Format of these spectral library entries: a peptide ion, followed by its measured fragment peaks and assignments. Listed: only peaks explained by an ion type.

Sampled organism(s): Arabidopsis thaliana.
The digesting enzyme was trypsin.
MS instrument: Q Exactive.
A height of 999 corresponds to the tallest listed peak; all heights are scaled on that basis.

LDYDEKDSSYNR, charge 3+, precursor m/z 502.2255
435.213[375] y7^2+,
490.728[290] y8-H2O^2+,
539.265[200] y4,
557.248[402] y9^2+,
626.289[823] y5,
638.777[630] y10^2+,
696.289[688] y11^2+,
741.323[999] y6,
869.412[495] y7
P(correct): 0.99